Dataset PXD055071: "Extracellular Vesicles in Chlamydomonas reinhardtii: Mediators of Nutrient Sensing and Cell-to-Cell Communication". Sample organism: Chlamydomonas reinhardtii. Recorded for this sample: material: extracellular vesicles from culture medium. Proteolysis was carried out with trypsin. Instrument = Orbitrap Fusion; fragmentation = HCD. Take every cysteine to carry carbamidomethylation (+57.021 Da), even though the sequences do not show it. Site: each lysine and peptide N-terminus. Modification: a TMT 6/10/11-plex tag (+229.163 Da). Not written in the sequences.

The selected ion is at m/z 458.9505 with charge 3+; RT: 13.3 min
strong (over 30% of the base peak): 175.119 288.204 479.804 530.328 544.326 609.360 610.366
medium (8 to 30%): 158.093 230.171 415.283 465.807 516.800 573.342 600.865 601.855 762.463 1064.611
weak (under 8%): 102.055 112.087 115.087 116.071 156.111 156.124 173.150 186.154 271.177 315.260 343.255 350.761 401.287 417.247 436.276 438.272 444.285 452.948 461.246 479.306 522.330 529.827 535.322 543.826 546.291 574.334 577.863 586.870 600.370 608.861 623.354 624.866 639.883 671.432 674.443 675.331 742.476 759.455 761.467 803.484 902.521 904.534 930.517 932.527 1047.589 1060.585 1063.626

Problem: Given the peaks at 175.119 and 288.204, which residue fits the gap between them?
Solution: A gap of 113.085 fits leucine or isoleucine (L/I), residue mass 113.084.

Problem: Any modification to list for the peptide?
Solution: No, nothing to report.

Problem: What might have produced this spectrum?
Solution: LKEEELR (0.99)

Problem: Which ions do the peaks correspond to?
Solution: b5(2+) (544.326), y2 (288.204), y1 (175.119), b4(2+) (479.804), intact tag (230.171), b6(2+) (600.865), b3(2+) (415.283), y1-NH3 (158.093), y6(2+) (516.800), b1 (343.255), y4 (546.291), b2(2+) (350.761), y3 (417.247), y2-NH3 (271.177), a1 (315.260), imm(R-NH3) (112.087), y5 (675.331), parent-H2O(3+) (452.948), b5-H2O(2+) (535.322), imm(E) (102.055)

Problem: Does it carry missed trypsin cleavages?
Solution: Missed after K2; count 1.

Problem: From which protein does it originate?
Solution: Uncharacterized protein (CHLRE_17g721250v5, A0A2K3CQB1), residues 294 to 300.

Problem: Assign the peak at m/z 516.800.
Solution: It is y6(2+) at m/z 516.800: the last 6 residues (KEEELR), charge 2+.